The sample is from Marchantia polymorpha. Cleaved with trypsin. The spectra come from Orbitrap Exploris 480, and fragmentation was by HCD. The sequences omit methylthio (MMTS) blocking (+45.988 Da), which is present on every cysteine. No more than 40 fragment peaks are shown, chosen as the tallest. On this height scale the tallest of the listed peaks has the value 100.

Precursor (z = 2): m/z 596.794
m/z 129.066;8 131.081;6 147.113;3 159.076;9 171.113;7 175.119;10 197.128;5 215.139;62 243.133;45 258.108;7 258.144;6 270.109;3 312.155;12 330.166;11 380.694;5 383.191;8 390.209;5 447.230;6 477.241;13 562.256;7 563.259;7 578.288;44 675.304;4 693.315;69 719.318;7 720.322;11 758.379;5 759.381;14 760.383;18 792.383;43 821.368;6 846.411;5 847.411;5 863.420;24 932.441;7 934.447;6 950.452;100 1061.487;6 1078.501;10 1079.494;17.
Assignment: LESAVDTSSQR
Confidence in the match: 99%
Matched intensity: 79%
Bond coverage: 9 of 10
Measured neutral mass: 1191.573 Da
Order not shown by the fragments: S9-Q10
Matched peaks:
int SA-CO 131.081
int SA 159.076
int AV 171.113
y1 175.119
a2 215.139
b2 243.133
int SAV 258.144
b3-H2O 312.155
b3 330.166
b4-H2O 383.191
y3 390.209
y4 477.241
y5 578.288
y6-H2O 675.304
y6 693.315
y7 792.383
y8 863.420
y9-H2O 932.441
y9 950.452
y10-H2O 1061.487
y10 1079.494